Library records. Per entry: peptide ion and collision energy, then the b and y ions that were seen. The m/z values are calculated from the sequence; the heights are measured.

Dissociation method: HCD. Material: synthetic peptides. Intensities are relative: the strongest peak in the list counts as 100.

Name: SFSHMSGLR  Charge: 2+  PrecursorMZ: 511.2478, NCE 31
175.119 / 27% (y1)
235.108 / 28% (b2)
322.140 / 7% (b3)
345.224 / 10% (y3)
350.682 / 84% (y6^2)
394.198 / 84% (y7^2)
432.257 / 54% (y4)
459.199 / 11% (b4)
467.732 / 20% (y8^2)
563.297 / 100% (y5)
590.239 / 6% (b5)
700.356 / 47% (y6)
787.388 / 84% (y7)
934.456 / 4% (y8)

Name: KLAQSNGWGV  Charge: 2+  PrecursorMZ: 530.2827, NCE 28
118.086 / 38% (y1)
175.108 / 100% (y2)
242.186 / 28% (b2)
313.223 / 8% (b3)
471.743 / 15% (b9^2)
699.378 / 30% (b7)
885.458 / 77% (b8)
942.479 / 31% (b9)

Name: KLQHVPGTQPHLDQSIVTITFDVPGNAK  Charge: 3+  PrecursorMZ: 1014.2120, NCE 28
147.113 / 7% (y1)
218.150 / 4% (y2)
332.193 / 5% (y3)
370.245 / 9% (b3)
486.267 / 100% (y5)
495.280 / 3% (b9^2)
507.304 / 10% (b4)
585.336 / 24% (y6)
606.372 / 54% (b5)
612.336 / 9% (b11^2)
668.878 / 6% (b12^2)
700.362 / 6% (y7)
726.391 / 11% (b13^2)
760.446 / 3% (b7)
790.421 / 4% (b14^2)
833.937 / 13% (b15^2)
847.431 / 14% (y8)
861.494 / 5% (b8)
890.479 / 8% (b16^2)
940.013 / 17% (b17^2)
948.479 / 19% (y9)
989.553 / 14% (b9)
990.537 / 14% (b18^2)
1026.542 / 5% (y19^2)
1047.079 / 5% (b19^2)
1061.563 / 9% (y10)
1162.610 / 16% (y11)
1169.605 / 6% (y22^2)
1218.132 / 16% (y23^2)
1223.664 / 3% (b11)
1228.650 / 6% (b22^2)
1261.679 / 11% (y12)
1374.763 / 5% (y13)
1461.795 / 4% (y14)
1704.880 / 4% (y16)

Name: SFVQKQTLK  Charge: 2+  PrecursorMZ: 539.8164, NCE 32
147.113 / 35% (y1)
235.108 / 100% (b2)
260.197 / 12% (y2)
334.176 / 16% (b3)
361.245 / 14% (y3)
373.232 / 6% (y6^2)
410.222 / 2% (b7^2)
422.766 / 52% (y7^2)
462.235 / 4% (b4)
489.303 / 18% (y4)
496.300 / 23% (y8^2)
590.330 / 2% (b5)
617.398 / 44% (y5)
718.388 / 6% (b6)
745.457 / 59% (y6)
819.436 / 11% (b7)
844.525 / 66% (y7)
932.520 / 4% (b8)
991.594 / 1% (y8)